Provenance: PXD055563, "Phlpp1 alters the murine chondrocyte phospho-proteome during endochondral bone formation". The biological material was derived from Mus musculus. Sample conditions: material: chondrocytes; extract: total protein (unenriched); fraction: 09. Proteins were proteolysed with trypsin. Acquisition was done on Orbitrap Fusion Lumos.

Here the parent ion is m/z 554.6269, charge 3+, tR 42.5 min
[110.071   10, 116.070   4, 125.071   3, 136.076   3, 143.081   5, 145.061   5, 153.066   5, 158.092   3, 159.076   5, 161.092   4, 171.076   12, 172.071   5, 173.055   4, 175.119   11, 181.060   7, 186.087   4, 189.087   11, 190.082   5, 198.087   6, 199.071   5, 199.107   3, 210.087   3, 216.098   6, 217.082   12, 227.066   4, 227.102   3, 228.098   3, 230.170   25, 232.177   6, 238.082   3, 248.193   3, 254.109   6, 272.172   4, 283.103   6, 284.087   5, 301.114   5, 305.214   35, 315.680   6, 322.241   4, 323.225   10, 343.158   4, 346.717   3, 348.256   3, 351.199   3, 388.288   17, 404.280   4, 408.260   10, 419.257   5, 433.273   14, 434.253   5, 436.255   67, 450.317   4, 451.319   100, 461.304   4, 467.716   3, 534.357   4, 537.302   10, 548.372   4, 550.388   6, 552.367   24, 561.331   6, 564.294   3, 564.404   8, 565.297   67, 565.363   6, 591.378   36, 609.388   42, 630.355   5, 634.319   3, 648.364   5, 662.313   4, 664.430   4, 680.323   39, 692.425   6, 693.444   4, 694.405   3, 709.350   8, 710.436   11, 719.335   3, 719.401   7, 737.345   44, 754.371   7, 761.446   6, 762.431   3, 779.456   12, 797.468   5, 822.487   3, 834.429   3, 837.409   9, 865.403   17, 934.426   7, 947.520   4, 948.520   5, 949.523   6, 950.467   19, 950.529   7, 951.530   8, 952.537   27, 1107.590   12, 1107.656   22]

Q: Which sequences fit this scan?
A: (+304.21)-MEN(+0.98)GQSTGTK(+304.21)
Confidence in the match: very high, 99%

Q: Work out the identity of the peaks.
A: 145.061 internal-N(+0.98)G-CO; 158.092 internal-GQ-CO; 159.076 internal-TG; 161.092 internal-ST-CO; 171.076 internal-ST-H2O; 173.055 internal-N(+0.98)G; 186.087 internal-GQ; 189.087 internal-ST; 198.087 internal-QS-H2O; 216.098 internal-QS; 301.114 internal-N(+0.98)GQ; 305.214 cleaved tag; 346.717 y4-H2O^2; 408.260 a1; 436.255 b1; 451.319 y1; 534.357 y2-H2O; 537.302 a2; 552.367 y2; 565.297 b2; 591.378 y3-H2O; 609.388 y3; 662.313 b3-H2O; 680.323 b3; 692.425 y4-H2O; 709.350 a4; 710.436 y4; 719.335 b4-H2O; 737.345 b4; 779.456 y5-H2O; 797.468 y5; 837.409 a5; 865.403 b5; 934.426 b6-H2O

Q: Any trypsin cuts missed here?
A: None.

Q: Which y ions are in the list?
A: y1, y2, y3, y4 and y5.

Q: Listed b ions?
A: b1, b2, b3, b4 and b5.